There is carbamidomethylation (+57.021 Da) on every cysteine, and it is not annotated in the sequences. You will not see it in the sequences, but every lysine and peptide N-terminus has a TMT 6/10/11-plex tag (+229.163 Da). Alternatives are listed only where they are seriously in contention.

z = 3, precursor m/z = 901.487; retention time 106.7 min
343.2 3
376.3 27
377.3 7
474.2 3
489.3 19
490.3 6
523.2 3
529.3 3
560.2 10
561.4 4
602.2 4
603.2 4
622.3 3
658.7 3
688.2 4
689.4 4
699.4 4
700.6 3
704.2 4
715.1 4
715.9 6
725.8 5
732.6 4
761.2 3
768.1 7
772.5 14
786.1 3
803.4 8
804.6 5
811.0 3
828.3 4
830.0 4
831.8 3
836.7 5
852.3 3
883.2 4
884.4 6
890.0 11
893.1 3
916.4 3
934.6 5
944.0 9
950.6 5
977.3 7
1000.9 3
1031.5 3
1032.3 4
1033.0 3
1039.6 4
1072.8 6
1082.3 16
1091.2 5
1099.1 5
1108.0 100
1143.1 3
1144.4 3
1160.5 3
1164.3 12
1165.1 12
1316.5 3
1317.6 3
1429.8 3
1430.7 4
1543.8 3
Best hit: LSVGLEDEEDLLEDLDQALK
How sure: 0.99
Share of listed intensity explained: 50%; Bond coverage: 11 of 19; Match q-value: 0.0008; Observed mass: 2701.439 Da; Residues the ladder does not order: S2-V3, G4-L5, E6-D10, D14-L15, D16-Q17
Explained peaks: 376.3 = y(1); 489.3 = y(2); 560.2 = y(3); 803.4 = y(5); 1031.5 = y(7); 1160.5 = y(8); 343.2 = b(1); 529.3 = b(3); 699.4 = b(5); 1316.5 = b(10); 1429.8 = b(11); 836.7 = b(13)++; 950.6 = b(15)++; 1108.0 = b(18)++; 1164.3 = b(19)++; 377.3 = y(1) 13C; 490.3 = y(2) 13C; 561.4 = y(3) 13C; 1317.6 = b(10) 13C

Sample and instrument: organism=Homo sapiens. Sample conditions: material: cells (streptavidin-enriched proximity-labeled proteins); genotype: doxycycline-inducible AT1R-APEX overexpression; extract: biotin-streptavidin enrichment; method: TMT multiplexed labeling, Orbitrap. Proteins were cut into peptides with trypsin. Note that fragmentation was by CID. Fragments were measured at unit resolution, so match them within 0.5 m/z.